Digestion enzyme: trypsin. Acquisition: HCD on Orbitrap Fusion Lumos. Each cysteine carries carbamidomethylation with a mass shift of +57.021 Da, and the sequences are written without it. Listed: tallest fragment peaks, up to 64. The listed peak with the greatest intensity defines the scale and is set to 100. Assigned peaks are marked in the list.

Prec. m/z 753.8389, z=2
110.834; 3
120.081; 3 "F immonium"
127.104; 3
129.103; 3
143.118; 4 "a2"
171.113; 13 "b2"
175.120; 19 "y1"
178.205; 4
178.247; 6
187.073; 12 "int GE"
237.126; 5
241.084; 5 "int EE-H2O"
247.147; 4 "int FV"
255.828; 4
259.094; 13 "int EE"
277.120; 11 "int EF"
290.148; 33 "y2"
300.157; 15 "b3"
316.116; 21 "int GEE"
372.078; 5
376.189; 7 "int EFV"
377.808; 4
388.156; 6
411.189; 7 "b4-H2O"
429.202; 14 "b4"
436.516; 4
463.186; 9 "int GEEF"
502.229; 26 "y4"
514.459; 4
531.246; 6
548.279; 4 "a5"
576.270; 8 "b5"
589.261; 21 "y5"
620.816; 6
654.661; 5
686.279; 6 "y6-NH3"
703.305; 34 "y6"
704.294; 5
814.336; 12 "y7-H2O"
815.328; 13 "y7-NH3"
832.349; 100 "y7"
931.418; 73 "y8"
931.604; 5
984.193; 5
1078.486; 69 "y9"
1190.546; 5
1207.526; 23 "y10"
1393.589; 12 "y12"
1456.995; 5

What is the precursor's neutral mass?
Mass (neutral) 1505.663 Da, computed as (m/z − 1.00728) × 2.

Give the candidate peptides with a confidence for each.
LGEEFVENSPDDR
Estimated confidence: very strong

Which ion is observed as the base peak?
The ion y7 gives the peak at m/z 832.349; it corresponds to the last 7 residues (ENSPDDR), charge 1+.

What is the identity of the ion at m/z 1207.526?
The ion y10 gives the peak at m/z 1207.526; it corresponds to the last 10 residues (EFVENSPDDR), charge 1+.

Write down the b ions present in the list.
b2, b3, b4 and b5.

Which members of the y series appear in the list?
y1, y2, y4, y5, y6, y7, y8, y9, y10 and y12.